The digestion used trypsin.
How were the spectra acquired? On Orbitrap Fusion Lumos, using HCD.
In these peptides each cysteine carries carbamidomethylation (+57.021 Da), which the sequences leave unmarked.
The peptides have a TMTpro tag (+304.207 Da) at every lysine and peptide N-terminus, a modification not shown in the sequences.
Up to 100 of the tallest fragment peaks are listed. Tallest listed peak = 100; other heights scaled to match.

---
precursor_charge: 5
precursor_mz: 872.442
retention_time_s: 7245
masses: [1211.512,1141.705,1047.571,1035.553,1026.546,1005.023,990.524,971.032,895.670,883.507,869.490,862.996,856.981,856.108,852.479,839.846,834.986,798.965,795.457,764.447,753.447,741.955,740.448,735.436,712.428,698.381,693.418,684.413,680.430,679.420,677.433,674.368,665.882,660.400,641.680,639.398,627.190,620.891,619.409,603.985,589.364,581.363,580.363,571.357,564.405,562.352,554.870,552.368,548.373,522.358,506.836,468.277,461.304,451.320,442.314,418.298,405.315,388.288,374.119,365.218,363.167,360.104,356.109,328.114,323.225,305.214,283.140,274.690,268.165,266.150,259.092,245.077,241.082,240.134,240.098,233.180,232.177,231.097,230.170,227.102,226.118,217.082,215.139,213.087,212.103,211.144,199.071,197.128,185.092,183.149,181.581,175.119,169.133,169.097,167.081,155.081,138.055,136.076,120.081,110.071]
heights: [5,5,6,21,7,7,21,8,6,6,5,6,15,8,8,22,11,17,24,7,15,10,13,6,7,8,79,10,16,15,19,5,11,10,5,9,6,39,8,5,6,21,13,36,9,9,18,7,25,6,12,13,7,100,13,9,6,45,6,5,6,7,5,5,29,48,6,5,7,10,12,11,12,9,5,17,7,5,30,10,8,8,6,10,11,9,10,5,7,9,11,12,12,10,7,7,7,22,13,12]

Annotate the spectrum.
136.076 imm Y | 283.140 internal PNA | 305.214 intact tag | 360.104 internal EDD | 442.314 y2 2+ | 451.320 y1 | 468.277 b1 | 506.836 y3 2+ | 562.352 y4-H2O 2+ | 571.357 y4 2+ | 581.363 b2 | 620.891 y5 2+ | 677.433 y6 2+ | 680.430 b3 | 684.413 b7-H2O 2+ | 693.418 b7 2+ | 795.457 b4 | 798.965 b9 2+ | 852.479 b5 | 856.981 y9 2+ | 862.996 b11 2+ | 971.032 b13 2+ | 1026.546 b14-H2O 2+ | 1035.553 b14 2+ | 1141.705 y4

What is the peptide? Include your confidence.
#1 YLVDGTKPNAGSEEIS[Phospho]S[Phospho]EDDELVEEKK | 85%
#2 YLVDGTKPNAGS[Phospho]EEIS[Phospho]SEDDELVEEKK | 5%
#3 YLVDGTKPNAGS[Phospho]EEISS[Phospho]EDDELVEEKK | 5%
Positional isomers that this scan does not fully resolve.

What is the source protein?
Protein AATF (AATF, Q9NY61), residues 305 to 331.

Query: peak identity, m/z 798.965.
The peak at m/z 798.965 belongs to b9 2+, i.e. the first 9 residues (YLVDGTKPN), charge 2+.

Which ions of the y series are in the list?
y1, y2, y3, y4, y5, y6 and y9.